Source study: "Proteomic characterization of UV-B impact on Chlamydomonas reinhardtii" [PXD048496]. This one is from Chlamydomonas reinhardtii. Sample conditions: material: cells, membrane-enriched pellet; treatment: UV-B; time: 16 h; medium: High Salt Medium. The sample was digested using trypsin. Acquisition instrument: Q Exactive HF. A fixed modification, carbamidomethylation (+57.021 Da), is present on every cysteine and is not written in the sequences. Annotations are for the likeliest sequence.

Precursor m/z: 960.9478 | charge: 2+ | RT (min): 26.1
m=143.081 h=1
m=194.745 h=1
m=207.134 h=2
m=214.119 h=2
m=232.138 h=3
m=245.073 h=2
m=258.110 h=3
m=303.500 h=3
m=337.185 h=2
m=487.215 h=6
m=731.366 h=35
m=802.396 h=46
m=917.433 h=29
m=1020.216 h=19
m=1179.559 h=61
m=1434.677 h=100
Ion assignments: 143.081 is b_2, 214.119 is b_3, 232.138 is y_2, 258.110 is internal-AAD, 487.215 is b_6, 731.366 is y_7, 802.396 is y_8, 917.433 is y_9, 1179.559 is y_11, 1434.677 is y_14
Best hit: AAAADSPASYVDAPSSVEGR, 90%
Modifications: none; Calculated monoisotopic mass: 1919.8861 Da; Intensity explained: 91%; Cleavages seen: 8 of 19; Source protein: Amine oxidase domain-containing protein (CHLRE_13g587500v5, A0A2K3D0T7); Precursor neutral mass: 1919.881 Da; Specificity: one end was not made by the enzyme; Residues whose order the peaks leave open: A4-S6, P7-S9, Y10-V11, P14-E18, G19-R20